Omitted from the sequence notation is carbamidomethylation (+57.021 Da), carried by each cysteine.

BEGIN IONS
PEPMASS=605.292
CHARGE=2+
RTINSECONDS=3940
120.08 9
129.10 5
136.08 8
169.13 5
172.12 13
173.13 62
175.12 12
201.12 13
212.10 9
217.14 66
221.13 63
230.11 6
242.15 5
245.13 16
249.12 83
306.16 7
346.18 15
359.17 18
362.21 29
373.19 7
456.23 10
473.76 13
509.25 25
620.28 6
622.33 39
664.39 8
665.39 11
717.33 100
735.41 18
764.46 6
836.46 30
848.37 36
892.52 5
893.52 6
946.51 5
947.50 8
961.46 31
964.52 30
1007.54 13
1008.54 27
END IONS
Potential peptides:
1. TFIMPGQEMR, 99%
Modifications: none
Formula: C52H84N14O15S2
Calculated monoisotopic mass: 1208.5682 Da
Share of listed intensity explained: 54%
Taxon: Phaffia rhodozyma
Observed mass: 1208.569 Da
Order not shown by the fragments: T1-F2, G6-E8
Assignments: 175.12 (y1) | 306.16 (y2) | 620.28 (y5) | 717.33 (y6) | 359.17 (y6^2) | 848.37 (y7) | 961.46 (y8) | 249.12 (b2) | 362.21 (b3) | 221.13 (a2) | 217.14 (int IM-CO) | 245.13 (int IM) | 120.08 (F immonium)

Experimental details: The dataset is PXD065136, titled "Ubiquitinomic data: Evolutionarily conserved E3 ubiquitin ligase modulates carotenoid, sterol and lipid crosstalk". Species: Phaffia rhodozyma. The study asks how the E3 ubiquitin ligase PTR1 regulates carotenoid, sterol and lipid metabolism in the astaxanthin-producing yeast Xanthophyllomyces dendrorhous. Ubiquitinated peptides from wild-type strain CBS 6938 cells were compared with those from a PTR1-disrupted mutant. Conditions of this sample: strain: CBS 6938; material: cells; time: 12 h culture; extract: K-ε-GG ubiquitin remnant peptide enrichment. Digested with trypsin. The mass spectrometer used was Q Exactive HF-X, with HCD as the fragmentation method.